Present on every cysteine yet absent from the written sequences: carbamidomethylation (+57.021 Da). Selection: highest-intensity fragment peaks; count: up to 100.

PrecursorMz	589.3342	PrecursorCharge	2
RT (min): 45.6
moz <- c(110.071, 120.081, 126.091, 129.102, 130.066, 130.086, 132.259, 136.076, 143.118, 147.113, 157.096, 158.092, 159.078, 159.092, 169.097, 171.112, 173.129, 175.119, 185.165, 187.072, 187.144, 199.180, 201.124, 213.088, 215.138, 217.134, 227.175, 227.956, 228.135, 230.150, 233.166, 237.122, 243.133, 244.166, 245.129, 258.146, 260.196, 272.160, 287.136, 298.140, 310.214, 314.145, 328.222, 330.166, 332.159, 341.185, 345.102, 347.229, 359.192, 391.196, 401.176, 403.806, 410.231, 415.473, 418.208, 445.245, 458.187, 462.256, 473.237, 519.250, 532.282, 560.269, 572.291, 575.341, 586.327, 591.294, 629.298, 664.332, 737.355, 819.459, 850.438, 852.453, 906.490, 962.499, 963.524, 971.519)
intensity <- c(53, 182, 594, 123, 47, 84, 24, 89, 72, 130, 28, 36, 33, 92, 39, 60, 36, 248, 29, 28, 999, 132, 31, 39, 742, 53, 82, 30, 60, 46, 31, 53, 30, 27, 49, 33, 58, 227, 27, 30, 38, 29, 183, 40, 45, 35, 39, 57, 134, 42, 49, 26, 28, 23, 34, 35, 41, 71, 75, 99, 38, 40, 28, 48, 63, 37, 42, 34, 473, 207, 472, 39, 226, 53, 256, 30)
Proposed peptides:
1) TLILFATNER, 99%
Modifications: none
Elemental formula: C53H88N14O16
Precursor mass error: +3.0 ppm
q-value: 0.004
Neutral mass: 1176.654 Da
Residues whose order the peaks leave open: T1-L2, F5-A6, N8-E9
Annotated peaks: Imm-F (120.081) | y1-NH3 (158.092) | y1 (175.119) | a2 (187.144) | internal LI-CO (199.180) | b2 (215.138) | internal LI (227.175) | y2-NH3 (287.136) | b3-H2O (310.214) | b3 (328.222) | y3-NH3 (401.176) | y3 (418.208) | y4 (519.250) | y6 (737.355) | y7 (850.438) | y8 (963.524)

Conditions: Cleaved with trypsin. These are HCD spectra acquired on Q Exactive.